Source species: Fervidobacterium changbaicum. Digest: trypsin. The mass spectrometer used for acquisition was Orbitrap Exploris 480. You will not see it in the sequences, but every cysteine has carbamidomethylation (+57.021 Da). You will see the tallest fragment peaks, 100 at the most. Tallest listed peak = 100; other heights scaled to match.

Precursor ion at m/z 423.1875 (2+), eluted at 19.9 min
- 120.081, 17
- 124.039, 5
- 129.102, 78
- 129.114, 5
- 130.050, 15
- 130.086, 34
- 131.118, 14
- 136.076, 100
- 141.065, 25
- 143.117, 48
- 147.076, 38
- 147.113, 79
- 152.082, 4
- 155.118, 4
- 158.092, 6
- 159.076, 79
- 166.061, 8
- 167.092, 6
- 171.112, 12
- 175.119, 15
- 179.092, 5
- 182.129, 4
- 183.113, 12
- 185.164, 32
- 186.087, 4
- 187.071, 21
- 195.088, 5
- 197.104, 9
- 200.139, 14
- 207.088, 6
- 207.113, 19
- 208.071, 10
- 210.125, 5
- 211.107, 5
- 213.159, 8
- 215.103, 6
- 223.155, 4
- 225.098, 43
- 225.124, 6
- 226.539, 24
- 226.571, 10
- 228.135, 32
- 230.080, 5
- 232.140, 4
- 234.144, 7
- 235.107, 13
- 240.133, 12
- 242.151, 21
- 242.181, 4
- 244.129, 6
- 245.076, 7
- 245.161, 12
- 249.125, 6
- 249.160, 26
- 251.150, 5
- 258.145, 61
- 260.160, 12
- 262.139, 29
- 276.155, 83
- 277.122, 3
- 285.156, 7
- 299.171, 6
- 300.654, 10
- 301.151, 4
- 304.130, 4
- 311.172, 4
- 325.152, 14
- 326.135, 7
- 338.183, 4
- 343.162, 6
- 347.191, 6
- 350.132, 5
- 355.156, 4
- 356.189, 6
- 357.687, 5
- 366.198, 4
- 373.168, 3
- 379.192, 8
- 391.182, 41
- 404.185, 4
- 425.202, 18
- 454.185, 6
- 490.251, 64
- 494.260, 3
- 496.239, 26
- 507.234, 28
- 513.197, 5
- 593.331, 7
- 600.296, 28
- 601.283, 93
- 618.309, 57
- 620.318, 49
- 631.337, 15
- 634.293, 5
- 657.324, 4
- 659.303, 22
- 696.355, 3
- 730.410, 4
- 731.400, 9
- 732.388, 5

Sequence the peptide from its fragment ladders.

The precursor is at m/z 423.1875, its charge is 2+, and its neutral mass is 844.360 Da.

Series: y; read from: C-terminus; start: water plus a proton (19.018):
y1 147.113: +128.095 = K
y2 262.139: +115.026 = D
y3 425.202: +163.063 = Y
y4 496.239: +71.037 = A
y5 659.303: +163.064 = Y
From the end of the y ladder to the whole peptide (MH+): 186.06 = perhaps W, or A + D, or E + G (order unknown)

From the N-terminus, the b series, with one proton (1.007) as its origin:
b(n) 187.071: +186.064 = perhaps W, or A + D, or E + G (order unknown)
b(n) 350.132: +163.061 = Y

From these steps alone: (186.064 Da)YAYDK.

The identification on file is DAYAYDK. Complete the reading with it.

DA weighs 186.064, for the gap of 186.064.
Its calculated mass is 844.360 Da, and the precursor gives 844.360.

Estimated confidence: very likely, 95%
Identified fragments: y1-H2O 129.102, y1-NH3 130.086, Imm-Y 136.076, y1 147.113, a2 159.076, b2 187.071, y2-H2O 244.129, y2 262.139, b3 350.132, y3 425.202, y4 496.239, internal-YAYD 513.197, y5 659.303